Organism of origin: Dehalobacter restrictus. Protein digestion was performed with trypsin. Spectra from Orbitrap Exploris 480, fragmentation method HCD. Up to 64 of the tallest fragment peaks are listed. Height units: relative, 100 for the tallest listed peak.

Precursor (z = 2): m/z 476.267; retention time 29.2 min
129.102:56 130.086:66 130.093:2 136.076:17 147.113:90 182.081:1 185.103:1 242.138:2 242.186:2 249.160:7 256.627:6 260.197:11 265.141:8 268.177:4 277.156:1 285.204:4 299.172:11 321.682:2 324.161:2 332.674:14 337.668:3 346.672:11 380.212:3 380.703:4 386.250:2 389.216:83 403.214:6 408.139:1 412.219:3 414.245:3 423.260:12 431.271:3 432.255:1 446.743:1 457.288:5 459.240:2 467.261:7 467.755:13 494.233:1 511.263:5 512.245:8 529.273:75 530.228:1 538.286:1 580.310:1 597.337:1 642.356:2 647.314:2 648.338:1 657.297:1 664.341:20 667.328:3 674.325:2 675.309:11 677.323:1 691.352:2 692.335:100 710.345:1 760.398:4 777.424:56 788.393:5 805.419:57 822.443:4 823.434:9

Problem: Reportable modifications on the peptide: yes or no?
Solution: No modification to report.

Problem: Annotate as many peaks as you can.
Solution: [(129.10, "y1-H2O"), (130.09, "y1-NH3"), (136.08, "imm. Y"), (147.11, "y1"), (242.19, "y2-H2O"), (249.16, "internal YI-CO"), (256.63, "b4-NH3++"), (260.20, "y2"), (265.14, "b4++"), (268.18, "b2-NH3"), (277.16, "internal YI"), (285.20, "b2"), (337.67, "b5-H2O++"), (346.67, "b5++"), (386.25, "a3"), (403.21, "b6++"), (408.14, "internal EDY"), (412.22, "y6++"), (414.25, "b3"), (423.26, "y3"), (467.26, "precursor-H2O++"), (467.76, "precursor-NH3++"), (511.26, "b4-H2O"), (512.25, "b4-NH3"), (529.27, "b4"), (538.29, "y4"), (664.34, "a5"), (667.33, "y5"), (674.33, "b5-H2O"), (675.31, "b5-NH3"), (692.34, "b5"), (777.42, "a6"), (788.39, "b6-NH3"), (805.42, "b6"), (823.43, "y6")]

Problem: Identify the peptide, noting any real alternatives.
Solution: KREDYIK
Chance of being right: 99%
Close rivals: none close

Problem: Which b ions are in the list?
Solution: b2, b3, b4, b5 and b6.